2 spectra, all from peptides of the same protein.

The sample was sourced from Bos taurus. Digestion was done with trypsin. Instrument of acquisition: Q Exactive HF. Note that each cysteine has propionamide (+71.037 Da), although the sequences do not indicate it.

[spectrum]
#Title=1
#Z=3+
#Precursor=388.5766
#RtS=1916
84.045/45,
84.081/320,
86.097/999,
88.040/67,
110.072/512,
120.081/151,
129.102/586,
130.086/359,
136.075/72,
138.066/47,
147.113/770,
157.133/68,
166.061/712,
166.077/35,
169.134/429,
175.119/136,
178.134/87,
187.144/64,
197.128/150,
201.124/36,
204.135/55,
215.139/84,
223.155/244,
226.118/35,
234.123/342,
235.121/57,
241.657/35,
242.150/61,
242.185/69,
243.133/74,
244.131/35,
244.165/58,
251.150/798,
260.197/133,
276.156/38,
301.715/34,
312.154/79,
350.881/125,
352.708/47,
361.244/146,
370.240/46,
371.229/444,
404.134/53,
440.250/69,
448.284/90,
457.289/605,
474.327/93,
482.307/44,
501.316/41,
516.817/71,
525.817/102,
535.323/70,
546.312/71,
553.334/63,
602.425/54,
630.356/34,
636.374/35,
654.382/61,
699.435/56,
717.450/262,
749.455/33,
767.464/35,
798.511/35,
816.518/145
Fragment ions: y1 at 147.113; y2 at 260.197; y3 at 361.244; y4 at 474.327; y5 at 602.425; y5^2 at 301.715; y6 at 717.450; y7 at 816.518; y8^2 at 457.289; y9^2 at 525.817; y9^3 at 350.881; b2 at 251.150; y1-H2O at 129.102; y1-NH3 at 130.086; y2-H2O at 242.185; y6-H2O at 699.435; y7-H2O at 798.511; y8-H2O^2 at 448.284; y9-H2O^2 at 516.817; a2 at 223.155; int PV-CO at 169.134; int LT-CO at 187.144; int PV at 197.128; int LT at 215.139; int DK at 244.131; int PVD at 312.154; int PVDK at 440.250; int PVDKL at 553.334; int PVDKLT at 654.382; Imm-K-NH3 at 84.081; Imm-L/I at 86.097; Imm-D at 88.040; Imm-H at 110.072
Top candidate: IHPVDKLTIK, probability 0.99

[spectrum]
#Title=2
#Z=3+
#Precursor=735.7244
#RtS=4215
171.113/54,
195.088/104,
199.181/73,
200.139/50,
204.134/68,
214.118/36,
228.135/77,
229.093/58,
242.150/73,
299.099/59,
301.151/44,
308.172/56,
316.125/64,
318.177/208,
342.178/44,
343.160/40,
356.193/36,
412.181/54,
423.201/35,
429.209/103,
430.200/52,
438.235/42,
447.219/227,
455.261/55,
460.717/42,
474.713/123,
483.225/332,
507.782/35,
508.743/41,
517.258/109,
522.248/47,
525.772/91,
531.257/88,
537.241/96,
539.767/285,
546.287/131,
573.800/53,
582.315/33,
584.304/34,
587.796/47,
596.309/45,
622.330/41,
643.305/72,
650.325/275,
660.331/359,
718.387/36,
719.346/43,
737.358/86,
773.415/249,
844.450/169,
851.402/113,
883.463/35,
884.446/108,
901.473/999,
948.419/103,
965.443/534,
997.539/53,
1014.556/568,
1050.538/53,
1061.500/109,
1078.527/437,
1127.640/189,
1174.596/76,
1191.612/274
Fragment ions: y2 at 204.134; y3 at 318.177; y4 at 447.219; y5 at 546.287; y6 at 660.331; y7 at 773.415; y8 at 844.450; y9 at 901.473; y10 at 1014.556; y10^2 at 507.782; y11 at 1127.640; b2 at 195.088; b3 at 308.172; b4 at 423.201; b5 at 537.241; b6 at 650.325; b7 at 737.358; b8 at 851.402; b9 at 965.443; b9^2 at 483.225; b10 at 1078.527; b10^2 at 539.767; b11 at 1191.612; b11^2 at 596.309; y3-NH3 at 301.151; y4-H2O at 429.209; y6-NH3 at 643.305; y9-H2O at 883.463; y9-NH3 at 884.446; y10-NH3 at 997.539; b7-H2O at 719.346; b9-NH3 at 948.419; b9-NH3^2 at 474.713; b10-NH3 at 1061.500; b10-NH3^2 at 531.257; b11-NH3^2 at 587.796; a6 at 622.330; a10 at 1050.538; int IG at 171.113; int NI-CO at 200.139; int NV at 214.118; int NI at 228.135; int NN at 229.093; int IGA at 242.150; int SNN at 316.125; int NNL at 342.178; int LDN at 343.160; int GAIN at 356.193; int NNLL at 455.261
Top candidate: GHLDNISNNLLIGAINVENGK, probability 0.99

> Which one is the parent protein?
Aconitate hydratase, mitochondrial (ACO2, P20004).

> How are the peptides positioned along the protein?
GHLDNISNNLLIGAINVENGK (608-628), IHPVDKLTIK (718-727).

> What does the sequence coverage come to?
The coverage comes to 31 of 780 residues, or 4%.